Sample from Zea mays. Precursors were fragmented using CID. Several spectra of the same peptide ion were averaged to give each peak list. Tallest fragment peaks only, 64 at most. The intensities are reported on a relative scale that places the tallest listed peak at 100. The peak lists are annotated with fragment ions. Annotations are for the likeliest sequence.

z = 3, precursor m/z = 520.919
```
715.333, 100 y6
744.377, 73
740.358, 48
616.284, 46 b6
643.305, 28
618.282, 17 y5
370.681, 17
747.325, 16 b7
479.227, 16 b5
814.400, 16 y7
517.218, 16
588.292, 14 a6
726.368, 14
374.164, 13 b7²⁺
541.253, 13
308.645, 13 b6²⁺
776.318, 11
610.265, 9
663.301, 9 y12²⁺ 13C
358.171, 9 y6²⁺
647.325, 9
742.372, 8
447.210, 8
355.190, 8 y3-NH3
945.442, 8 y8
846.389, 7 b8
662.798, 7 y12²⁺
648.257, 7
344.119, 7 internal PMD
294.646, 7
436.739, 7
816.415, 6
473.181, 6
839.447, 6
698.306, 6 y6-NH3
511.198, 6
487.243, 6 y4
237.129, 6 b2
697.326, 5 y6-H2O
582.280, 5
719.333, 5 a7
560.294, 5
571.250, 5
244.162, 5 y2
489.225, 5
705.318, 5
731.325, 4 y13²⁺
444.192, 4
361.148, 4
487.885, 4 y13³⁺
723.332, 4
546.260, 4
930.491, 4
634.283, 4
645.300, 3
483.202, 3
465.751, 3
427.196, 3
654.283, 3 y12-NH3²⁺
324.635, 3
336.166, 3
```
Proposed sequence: VHNAGHMVPMDQPK (prob. 99%)
Modifications: none; Molecular formula: C66H105N21O19S2; Theoretical neutral mass: 1559.7337 Da; Explained intensity: 49%; Order not shown by the fragments: N3-G5, D11-Q12, P13-K14